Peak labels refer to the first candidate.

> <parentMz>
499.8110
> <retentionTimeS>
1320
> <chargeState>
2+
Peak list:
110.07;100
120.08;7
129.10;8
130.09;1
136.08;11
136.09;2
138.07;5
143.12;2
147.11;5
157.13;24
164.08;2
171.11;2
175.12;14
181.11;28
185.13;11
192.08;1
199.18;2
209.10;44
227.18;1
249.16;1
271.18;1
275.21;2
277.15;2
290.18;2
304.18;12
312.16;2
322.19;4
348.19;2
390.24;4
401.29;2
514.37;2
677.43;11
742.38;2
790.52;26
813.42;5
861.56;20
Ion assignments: [(110.07, "imm(H)"), (136.08, "imm(Y)"), (157.13, "internal-AL-CO"), (175.12, "y1"), (181.11, "a2"), (185.13, "internal-AL"), (199.18, "internal-LI-CO"), (209.10, "b2"), (227.18, "internal-LI"), (249.16, "internal-LY-CO"), (271.18, "y2-NH3"), (277.15, "internal-LY"), (304.18, "b3-H2O"), (322.19, "b3"), (348.19, "internal-ALY"), (390.24, "internal-LYL"), (401.29, "y3"), (514.37, "y4"), (677.43, "y5"), (790.52, "y6"), (861.56, "y7")]
Rank 1: HALYLIIR (0.99)
Monoisotopic mass: 997.6073 Da
Mass error: +0.2 ppm
Explained intensity: 87%
Cleavages seen: 6 of 7
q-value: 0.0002
Observed mass: 997.607 Da

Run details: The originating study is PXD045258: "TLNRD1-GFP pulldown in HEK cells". Taxonomy: Homo sapiens. Sample details: strain: HEK293T; material: cell lysate; genotype: transient expression of GFP-TLNRD1; treatment: GFP-TLNRD1 bait; medium: DMEM with 10% fetal bovine serum; extract: GFP-Trap pulldown. Protease for the digest: trypsin. MS2 spectra: HCD, acquired on Orbitrap Fusion Lumos.